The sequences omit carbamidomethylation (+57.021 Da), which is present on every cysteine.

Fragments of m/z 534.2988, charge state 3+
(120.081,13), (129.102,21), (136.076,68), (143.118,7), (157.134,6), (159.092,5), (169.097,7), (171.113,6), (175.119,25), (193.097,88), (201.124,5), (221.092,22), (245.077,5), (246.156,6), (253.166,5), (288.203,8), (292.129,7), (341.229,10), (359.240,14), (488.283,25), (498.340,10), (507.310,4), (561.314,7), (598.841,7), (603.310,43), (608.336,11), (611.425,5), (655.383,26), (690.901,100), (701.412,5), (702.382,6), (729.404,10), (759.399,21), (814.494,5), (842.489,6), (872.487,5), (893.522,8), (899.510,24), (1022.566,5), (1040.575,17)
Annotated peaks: {"y1+ +R": 175.119, "y2+ +A": 246.156, "y3+ +L": 359.240, "y4+ +E": 488.283, "y5+ +D": 603.310, "y6+ +V": 702.382, "y7+ +G": 759.399, "y8+ +L": 872.487, "y10+ +PA": 1040.575, "y11++ +R": 598.841, "y12++ +L": 655.383, "y13++ +A": 690.901, "b2+ +GY": 221.092, "b3+ +A": 292.129, "b5+ +LR": 561.314, "b7+ +PA": 729.404, "b8+ +L": 842.489, "b9+ +G": 899.510, "y3-H2O+": 341.229, "y10-H2O+": 1022.566, "a2+": 193.097, "a7+": 701.412, "a8+": 814.494, "internal LG-CO": 143.118, "internal PA": 169.097, "internal LG": 171.113, "internal DE": 245.077, "imm(Y)": 136.076}
Rank 1: GYALRPALGVDELAR 99%
Elemental formula: C71H117N21O21
Calculated mass: 1599.8733 Da
Precursor error: +0.8 ppm
Observed mass: 1599.875 Da
Stretches of unproven order: G1-Y2, P6-A7

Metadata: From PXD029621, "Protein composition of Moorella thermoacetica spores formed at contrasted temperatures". Sample: Moorella thermoacetica ATCC 39073. Spores lysed by bead beating, proteins given a short SDS-PAGE migration and in-gel trypsin digestion; nanoLC C18 75-min gradient on a Q Exactive Plus, data-dependent HCD, label-free spectral counting. Experimental condition: strain: ATCC 39073; material: spores; treatment: sporulation at 55 °C; medium: meat liver agar; extract: total spore protein extract. Proteins were subjected to digestion with trypsin. Data were collected with HCD fragmentation on Exactive Plus.